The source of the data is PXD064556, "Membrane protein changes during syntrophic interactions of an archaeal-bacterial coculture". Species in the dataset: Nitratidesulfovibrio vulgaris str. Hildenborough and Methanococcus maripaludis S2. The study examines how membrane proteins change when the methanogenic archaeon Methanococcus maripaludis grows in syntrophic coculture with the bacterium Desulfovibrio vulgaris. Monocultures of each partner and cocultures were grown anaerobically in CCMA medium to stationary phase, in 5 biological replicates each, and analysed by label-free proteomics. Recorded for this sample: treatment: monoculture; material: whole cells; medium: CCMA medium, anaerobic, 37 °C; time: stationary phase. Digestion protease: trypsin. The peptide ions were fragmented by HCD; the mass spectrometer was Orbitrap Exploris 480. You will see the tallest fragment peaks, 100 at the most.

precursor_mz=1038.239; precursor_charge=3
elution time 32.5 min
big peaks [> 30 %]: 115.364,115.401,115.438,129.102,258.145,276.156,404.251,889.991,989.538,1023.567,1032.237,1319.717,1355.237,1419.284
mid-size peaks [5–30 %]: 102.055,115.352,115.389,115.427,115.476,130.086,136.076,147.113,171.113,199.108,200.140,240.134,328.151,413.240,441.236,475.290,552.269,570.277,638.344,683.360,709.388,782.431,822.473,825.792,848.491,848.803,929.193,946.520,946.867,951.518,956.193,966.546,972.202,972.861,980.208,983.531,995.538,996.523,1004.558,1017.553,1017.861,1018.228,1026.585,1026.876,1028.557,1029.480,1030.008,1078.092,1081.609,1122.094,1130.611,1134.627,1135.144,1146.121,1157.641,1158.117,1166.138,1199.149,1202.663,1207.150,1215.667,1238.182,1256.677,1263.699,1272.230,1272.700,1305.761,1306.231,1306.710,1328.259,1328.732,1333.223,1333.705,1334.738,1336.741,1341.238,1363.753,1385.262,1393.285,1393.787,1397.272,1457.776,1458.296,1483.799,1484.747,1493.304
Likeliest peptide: TPEIEIVAPIRDLNLTRTEEIAYAKEK
Assignment confidence: 99%
Formula: C138H230N36O45 | Monoisotopic mass: 3111.6816 Da | Species: Methanococcus maripaludis | Residues the ladder does not order: P9-D12, L13-R17, T18-E19
Fragment annotation:
- 147.11: y1
- 276.16: y2
- 404.25: y3
- 475.29: y4
- 638.34: y5
- 709.39: y6
- 822.47: y7
- 951.52: y8
- 889.99: y15++
- 1130.61: y19++
- 1166.14: y20++
- 1215.67: y21++
- 1272.23: y22++
- 1336.74: y23++
- 1393.29: y24++
- 929.19: y24+++
- 972.20: y25+++
- 1004.56: y26+++
- 199.11: b2
- 328.15: b3
- 441.24: b4
- 570.28: b5
- 683.36: b6
- 782.43: b7
- 1334.74: b12
- 966.55: b17++
- 1081.61: b19++
- 1146.12: b20++
- 1202.66: b21++
- 1238.18: b22++
- 1319.72: b23++
- 1355.24: b24++
- 1419.28: b25++
- 1483.80: b26++
- 129.10: y1-H2O
- 130.09: y1-NH3
- 258.15: y2-H2O
- 1122.09: y19-NH3++
- 1157.64: y20-NH3++
- 1207.15: y21-NH3++
- 1263.70: y22-NH3++
- 552.27: b5-H2O
- 171.11: a2
- 413.24: a4
- 1032.24: p-H2O+++
- 200.14: int AK
- 102.06: imm(E)
- 136.08: imm(Y)
- 1393.79: y24++ M+1